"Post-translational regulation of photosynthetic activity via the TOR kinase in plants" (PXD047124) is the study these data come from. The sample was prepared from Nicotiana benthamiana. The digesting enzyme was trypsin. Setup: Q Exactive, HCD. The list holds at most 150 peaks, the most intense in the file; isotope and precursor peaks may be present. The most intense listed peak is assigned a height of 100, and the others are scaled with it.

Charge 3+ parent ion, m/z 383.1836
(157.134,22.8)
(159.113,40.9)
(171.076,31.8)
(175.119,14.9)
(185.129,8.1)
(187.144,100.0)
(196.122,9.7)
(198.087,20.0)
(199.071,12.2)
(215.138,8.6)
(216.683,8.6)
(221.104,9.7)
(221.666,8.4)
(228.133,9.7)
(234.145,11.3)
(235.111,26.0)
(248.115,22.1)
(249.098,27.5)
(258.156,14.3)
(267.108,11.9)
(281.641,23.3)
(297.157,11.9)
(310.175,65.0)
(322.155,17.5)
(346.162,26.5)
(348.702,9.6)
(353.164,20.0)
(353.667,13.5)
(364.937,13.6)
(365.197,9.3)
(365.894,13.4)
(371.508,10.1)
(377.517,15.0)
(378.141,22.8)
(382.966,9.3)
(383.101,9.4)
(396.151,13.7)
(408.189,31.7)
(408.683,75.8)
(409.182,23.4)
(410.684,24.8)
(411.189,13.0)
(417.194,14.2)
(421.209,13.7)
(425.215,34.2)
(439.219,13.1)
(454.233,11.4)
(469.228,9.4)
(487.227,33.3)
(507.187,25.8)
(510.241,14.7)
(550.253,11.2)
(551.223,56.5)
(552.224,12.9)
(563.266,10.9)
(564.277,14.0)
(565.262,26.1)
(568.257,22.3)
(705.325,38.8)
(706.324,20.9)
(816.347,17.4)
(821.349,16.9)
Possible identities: {"QSVQHEEYK": 0.99}
Chemical formula: C49H74N14O18 | Theoretical neutral mass: 1146.5306 Da | Bonds covered: 6 of 8
Annotated peaks:
198.087 → b2-H2O
199.071 → b2-NH3
228.133 → int VQ
249.098 → int HE-H2O
267.108 → int HE
281.641 → b5-H2O++
297.157 → b3-H2O
310.175 → y2
346.162 → b6-H2O++
353.164 → y5++
353.667 → y5++ 13C
378.141 → int HEE-H2O
396.151 → int HEE
408.189 → y6-H2O++
408.683 → y6-NH3++
409.182 → y6-NH3++ 13C
410.684 → b7-H2O++
411.189 → b7-H2O++ 13C
417.194 → y6++
421.209 → y3-H2O
425.215 → b4-H2O
439.219 → y3
510.241 → y8++
550.253 → y4-H2O
563.266 → b5-NH3
568.257 → y4
705.325 → y5
706.324 → y5 13C
816.347 → y6-NH3
821.349 → b7-NH3